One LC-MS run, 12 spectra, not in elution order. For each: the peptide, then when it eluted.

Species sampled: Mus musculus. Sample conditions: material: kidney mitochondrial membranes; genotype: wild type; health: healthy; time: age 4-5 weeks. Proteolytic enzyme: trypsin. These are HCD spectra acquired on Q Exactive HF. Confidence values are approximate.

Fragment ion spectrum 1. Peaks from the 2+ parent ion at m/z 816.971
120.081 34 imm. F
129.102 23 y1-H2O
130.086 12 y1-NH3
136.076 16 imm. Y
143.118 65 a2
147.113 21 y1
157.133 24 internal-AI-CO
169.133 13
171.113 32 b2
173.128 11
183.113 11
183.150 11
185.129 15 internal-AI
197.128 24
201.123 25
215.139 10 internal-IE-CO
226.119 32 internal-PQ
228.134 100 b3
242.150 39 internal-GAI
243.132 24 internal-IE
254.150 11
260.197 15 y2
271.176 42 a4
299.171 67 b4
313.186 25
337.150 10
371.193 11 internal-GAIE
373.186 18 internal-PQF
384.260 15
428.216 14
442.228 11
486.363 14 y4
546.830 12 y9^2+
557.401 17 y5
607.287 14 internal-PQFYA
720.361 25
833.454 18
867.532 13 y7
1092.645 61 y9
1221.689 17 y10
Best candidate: AVGAIEPQFYALLLK (almost certain)
Elution time: 61.7 minutes

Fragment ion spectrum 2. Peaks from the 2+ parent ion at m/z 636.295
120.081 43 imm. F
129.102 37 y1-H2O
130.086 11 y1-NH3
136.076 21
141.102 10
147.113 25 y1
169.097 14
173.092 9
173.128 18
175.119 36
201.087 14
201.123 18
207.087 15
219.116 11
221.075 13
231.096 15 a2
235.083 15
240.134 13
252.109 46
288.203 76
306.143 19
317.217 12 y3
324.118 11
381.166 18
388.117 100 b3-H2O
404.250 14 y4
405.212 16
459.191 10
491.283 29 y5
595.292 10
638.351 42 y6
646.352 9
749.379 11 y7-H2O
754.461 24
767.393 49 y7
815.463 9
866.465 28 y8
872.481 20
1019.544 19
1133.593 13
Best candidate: EEM[+15.9949]VEFSSGLK (almost certain)
Elution time: 31.5 minutes

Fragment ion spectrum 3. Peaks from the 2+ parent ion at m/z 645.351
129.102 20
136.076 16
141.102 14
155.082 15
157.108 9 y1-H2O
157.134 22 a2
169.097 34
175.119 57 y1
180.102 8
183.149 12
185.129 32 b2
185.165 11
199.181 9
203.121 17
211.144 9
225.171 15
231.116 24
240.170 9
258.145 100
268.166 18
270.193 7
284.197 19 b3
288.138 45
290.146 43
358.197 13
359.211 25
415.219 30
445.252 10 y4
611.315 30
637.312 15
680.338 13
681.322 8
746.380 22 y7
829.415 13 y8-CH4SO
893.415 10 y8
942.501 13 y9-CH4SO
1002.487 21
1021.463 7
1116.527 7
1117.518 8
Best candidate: ALVLM[+15.9949]TAEAAQR (almost certain)
Elution time: 29.1 minutes

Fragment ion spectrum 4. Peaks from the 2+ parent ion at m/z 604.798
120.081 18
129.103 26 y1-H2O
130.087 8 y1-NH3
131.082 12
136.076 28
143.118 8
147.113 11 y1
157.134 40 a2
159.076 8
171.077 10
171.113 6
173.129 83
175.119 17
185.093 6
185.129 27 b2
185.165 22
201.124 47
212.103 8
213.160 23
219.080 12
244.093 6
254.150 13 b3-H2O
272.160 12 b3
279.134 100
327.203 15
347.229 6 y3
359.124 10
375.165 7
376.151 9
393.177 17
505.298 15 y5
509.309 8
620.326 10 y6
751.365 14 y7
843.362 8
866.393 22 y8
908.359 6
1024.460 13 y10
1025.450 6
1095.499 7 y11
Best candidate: IASAN[+0.9840]MDGTSLK (almost certain)
Elution time: 25.7 minutes

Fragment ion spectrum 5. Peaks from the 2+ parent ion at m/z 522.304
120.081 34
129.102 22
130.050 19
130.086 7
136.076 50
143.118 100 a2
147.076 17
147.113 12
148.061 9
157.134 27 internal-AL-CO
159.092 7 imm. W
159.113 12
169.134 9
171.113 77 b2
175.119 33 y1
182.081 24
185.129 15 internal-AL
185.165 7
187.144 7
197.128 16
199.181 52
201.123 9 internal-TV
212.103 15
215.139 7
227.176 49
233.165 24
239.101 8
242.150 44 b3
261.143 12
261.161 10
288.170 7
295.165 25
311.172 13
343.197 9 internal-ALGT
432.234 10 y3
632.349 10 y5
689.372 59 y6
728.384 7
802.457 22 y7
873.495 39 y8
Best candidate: AVALGTVAWR (almost certain)
Elution time: 38.2 minutes

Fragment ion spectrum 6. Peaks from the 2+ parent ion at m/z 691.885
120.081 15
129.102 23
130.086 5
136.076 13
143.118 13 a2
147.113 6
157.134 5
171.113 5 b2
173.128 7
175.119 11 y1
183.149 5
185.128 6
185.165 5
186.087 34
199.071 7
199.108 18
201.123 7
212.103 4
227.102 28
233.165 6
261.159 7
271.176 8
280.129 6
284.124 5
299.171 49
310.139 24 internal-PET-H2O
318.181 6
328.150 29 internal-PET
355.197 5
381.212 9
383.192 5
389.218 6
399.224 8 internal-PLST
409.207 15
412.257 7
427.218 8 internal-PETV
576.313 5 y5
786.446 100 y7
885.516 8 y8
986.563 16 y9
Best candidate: GIPETVPLSTVNR (almost certain)
Elution time: 36.2 minutes

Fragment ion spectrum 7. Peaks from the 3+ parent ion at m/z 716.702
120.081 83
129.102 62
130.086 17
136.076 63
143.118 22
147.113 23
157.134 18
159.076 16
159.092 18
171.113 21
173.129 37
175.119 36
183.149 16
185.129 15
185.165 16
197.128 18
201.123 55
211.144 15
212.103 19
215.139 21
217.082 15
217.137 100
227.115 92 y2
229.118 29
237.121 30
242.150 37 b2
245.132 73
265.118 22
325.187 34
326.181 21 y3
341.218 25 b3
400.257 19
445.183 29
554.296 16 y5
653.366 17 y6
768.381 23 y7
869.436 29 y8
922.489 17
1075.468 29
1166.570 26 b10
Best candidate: LQVEHTVTEEITDVDLVHA (almost certain)
Elution time: 49.0 minutes

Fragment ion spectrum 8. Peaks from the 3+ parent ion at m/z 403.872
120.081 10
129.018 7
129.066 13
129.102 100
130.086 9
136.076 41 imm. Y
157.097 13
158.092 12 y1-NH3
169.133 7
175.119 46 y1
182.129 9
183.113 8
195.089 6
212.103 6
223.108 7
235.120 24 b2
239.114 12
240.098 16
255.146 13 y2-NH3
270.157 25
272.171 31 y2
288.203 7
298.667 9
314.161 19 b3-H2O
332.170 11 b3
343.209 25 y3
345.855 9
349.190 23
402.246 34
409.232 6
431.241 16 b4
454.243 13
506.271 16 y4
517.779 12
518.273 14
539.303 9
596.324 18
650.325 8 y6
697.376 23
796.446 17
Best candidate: HPPVEGSYAPR (almost certain)
Elution time: 14.7 minutes

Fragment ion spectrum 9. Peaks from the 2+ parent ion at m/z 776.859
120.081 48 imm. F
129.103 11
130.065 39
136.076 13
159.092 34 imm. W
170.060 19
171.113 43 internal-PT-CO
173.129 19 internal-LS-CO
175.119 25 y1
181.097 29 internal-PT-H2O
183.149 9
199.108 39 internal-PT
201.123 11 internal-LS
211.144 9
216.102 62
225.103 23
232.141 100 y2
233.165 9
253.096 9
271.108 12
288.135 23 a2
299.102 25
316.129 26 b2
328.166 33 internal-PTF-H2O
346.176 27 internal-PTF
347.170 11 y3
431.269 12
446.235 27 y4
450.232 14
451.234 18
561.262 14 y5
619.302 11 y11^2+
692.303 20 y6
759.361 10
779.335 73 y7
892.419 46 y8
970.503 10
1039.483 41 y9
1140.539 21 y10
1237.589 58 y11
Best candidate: WEPTFLSMDVDGR (almost certain)
Elution time: 54.8 minutes

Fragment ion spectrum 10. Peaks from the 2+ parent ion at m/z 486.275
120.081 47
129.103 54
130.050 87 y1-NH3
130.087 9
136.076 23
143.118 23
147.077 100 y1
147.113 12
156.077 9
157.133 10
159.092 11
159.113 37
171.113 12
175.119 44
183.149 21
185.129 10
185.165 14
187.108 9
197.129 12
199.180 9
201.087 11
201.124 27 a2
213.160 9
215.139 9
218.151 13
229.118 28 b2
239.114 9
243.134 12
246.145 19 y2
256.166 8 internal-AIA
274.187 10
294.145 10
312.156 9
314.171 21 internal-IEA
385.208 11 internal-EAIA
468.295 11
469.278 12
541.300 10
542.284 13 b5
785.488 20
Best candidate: VEIEAIAVQ (almost certain)
Elution time: 40.9 minutes

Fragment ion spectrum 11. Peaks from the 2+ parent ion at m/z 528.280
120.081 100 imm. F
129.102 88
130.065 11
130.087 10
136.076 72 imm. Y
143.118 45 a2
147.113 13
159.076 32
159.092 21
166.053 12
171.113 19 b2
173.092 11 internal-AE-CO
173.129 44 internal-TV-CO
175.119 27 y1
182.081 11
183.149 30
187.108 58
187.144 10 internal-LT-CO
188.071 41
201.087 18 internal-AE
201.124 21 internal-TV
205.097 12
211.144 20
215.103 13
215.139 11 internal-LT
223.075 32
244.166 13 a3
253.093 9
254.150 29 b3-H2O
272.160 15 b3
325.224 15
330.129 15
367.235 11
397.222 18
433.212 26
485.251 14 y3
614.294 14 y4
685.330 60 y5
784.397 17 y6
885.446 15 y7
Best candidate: GLTVAEYFR (almost certain)
Elution time: 43.4 minutes

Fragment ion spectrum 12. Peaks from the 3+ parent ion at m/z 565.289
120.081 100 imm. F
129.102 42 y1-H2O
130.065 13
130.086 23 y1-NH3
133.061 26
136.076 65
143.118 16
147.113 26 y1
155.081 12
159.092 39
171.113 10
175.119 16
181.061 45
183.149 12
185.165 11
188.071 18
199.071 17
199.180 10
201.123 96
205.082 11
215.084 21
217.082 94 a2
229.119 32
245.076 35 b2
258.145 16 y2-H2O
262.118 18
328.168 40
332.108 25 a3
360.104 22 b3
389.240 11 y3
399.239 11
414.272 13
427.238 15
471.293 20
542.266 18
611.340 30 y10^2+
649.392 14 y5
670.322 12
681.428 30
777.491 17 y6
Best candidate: DEDISEDIKFLLEK (almost certain)
Elution time: 59.8 minutes